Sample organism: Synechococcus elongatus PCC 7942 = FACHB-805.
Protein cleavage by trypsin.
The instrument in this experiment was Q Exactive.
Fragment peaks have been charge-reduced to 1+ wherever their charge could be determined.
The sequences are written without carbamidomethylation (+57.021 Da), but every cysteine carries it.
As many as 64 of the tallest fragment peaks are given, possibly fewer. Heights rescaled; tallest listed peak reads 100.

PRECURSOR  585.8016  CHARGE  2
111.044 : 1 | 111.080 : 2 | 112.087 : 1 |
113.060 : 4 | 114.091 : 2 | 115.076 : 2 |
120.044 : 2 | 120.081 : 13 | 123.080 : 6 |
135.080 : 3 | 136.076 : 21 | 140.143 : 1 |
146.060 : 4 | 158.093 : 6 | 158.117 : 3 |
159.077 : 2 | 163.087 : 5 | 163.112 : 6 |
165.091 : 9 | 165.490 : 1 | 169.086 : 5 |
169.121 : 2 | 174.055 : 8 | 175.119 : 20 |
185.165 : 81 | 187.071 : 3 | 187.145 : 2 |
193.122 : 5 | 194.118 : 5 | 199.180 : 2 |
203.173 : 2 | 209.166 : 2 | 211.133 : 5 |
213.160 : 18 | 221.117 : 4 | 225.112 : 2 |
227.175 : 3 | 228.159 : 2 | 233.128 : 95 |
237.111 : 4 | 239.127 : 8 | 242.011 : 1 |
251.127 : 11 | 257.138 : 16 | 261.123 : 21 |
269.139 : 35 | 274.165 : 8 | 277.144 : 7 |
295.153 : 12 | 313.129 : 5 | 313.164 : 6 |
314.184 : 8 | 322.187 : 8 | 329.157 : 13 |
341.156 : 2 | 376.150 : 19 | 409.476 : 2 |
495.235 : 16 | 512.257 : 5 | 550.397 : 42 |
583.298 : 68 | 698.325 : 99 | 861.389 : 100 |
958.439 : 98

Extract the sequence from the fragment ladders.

In neutral form, the 2+ precursor at m/z 585.8016 has a mass of 1169.589 Da.

We read the y series from the C-terminus, starting from water plus a proton (19.018):
y1 175.119: +156.101 = R
y2 322.187: +147.068 = F
y3 512.257: +190.070 = W(+3.99)
y4 583.298: +71.041 = A
y5 698.325: +115.027 = D
y6 861.389: +163.064 = Y
y7 958.439: +97.050 = P
Subtracting the last y ion from MH+: 212.16 = possibly L/I + V (order not shown)

Combined: (212.16 Da)PYDAW(+3.99)FR. These steps give only the mass of each gap.

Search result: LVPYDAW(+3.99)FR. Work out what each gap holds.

212.16: LV, 212.152 by calculation
Total: 1169.587 Da calculated, 1169.589 Da from the precursor.

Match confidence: 90%
Interpreted peaks:
112.087,R-NH3 immonium
120.081,F immonium
136.076,Y immonium
158.093,y(1)-NH3
159.077,int DA-CO
175.119,y(1)
185.165,a(2)
187.071,int DA
213.160,b(2)
233.128,int PY-CO
261.123,int PY
322.187,y(2)
341.156,y(5)-NH3²⁺
376.150,int PYD
495.235,y(3)-NH3
512.257,y(3)
583.298,y(4)
698.325,y(5)
861.389,y(6)
958.439,y(7)